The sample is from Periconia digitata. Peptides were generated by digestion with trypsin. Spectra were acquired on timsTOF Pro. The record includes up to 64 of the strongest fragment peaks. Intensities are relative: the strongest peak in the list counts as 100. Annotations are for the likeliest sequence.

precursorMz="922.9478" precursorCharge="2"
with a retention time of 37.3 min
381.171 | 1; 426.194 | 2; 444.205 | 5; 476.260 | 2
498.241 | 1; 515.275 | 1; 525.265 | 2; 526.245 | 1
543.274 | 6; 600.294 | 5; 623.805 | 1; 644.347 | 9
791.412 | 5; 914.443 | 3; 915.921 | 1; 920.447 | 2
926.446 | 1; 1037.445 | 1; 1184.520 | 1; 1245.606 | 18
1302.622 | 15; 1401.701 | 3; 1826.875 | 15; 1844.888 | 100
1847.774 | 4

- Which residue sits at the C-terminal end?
  Arginine (R).

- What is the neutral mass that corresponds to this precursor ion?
  Mass (neutral) 1843.881 Da, computed as (m/z − 1.00728) × 2.

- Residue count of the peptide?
  Its length is 17 residues.

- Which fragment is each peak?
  [(476.260, "y4"), (644.347, "y6"), (791.412, "y7"), (920.447, "y8"), (526.245, "y9++"), (1245.606, "y11"), (1302.622, "y12"), (1401.701, "y13"), (444.205, "b4"), (543.274, "b5"), (600.294, "b6"), (426.194, "b4-H2O"), (525.265, "b5-H2O"), (1037.445, "b10-NH3"), (1184.520, "b11-NH3"), (515.275, "a5"), (914.443, "parent-NH3++"), (1844.888, "parent")]

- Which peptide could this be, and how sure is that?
  1. QTVDVGPPMEFPAPFGR (99%)

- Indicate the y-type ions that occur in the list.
  y4, y6, y7, y8, y9, y11, y12 and y13.

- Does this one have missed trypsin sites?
  No, none.